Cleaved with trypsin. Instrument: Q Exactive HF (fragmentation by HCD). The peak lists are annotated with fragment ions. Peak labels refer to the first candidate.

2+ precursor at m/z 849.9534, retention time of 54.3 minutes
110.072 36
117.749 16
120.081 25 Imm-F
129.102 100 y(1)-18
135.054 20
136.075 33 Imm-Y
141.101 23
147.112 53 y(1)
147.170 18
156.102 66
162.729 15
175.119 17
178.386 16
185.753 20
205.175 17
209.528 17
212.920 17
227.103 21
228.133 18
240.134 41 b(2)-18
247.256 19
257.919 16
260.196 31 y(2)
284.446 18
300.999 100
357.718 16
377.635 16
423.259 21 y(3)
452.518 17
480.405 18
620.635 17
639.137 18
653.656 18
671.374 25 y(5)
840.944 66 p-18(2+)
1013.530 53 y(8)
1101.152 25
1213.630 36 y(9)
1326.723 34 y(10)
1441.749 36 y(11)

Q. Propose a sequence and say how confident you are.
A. EKDLK(+72.02)DQVTFYLK
Assignment confidence: 90%

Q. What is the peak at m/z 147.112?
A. Identity of m/z 147.112: y(1) - the last residue (K), charge 1+.

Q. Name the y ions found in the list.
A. y1, y2, y3, y5, y8, y9, y10 and y11.

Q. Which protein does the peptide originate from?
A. glutathione transferase (LOC113203382, A0A6J1S3R3, Frankliniella occidentalis), residues 119 to 131.